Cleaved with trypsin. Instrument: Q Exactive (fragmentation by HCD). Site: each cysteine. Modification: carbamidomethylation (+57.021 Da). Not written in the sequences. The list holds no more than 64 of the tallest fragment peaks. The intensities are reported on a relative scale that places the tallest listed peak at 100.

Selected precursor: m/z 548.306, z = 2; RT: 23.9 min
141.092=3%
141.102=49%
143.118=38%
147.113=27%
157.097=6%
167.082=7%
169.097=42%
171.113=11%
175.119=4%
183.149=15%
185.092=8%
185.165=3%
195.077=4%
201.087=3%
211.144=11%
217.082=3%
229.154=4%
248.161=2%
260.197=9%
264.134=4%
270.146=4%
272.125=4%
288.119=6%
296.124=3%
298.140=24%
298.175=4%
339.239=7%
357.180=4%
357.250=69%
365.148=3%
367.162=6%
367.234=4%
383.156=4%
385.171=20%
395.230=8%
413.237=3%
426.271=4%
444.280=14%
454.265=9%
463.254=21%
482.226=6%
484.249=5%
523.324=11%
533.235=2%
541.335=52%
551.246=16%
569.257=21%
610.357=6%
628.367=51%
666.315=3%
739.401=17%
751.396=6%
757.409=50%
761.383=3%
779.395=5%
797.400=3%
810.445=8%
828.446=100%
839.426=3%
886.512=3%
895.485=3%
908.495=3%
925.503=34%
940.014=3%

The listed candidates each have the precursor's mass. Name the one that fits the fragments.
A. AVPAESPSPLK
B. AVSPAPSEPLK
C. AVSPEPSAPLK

Choice A, AVPAESPSPLK. Matched fragment ions of the b and y series: 11 for A, 6 for B and 7 for C.

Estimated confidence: firm, 99%
Peak identities:
147.113 y1
260.197 y2
357.250 y3
444.280 y4
541.335 y5
628.367 y6
757.409 y7
828.446 y8
925.503 y9
463.254 y9(2+)
171.113 b2
339.239 y3-18
426.271 y4-18
523.324 y5-18
610.357 y6-18
739.401 y7-18
143.118 a2
141.102 internal PA-28
157.097 internal SP-28
167.082 internal SP-18
169.097 internal PA
183.149 internal PL-28
185.092 internal SP
201.087 internal AE
211.144 internal PL
217.082 internal ES
272.125 internal SPS
288.119 internal AES
298.140 internal PAE
298.175 internal SPL
385.171 internal PAES
395.230 internal PSPL
482.226 internal PAESP
569.257 internal PAESPS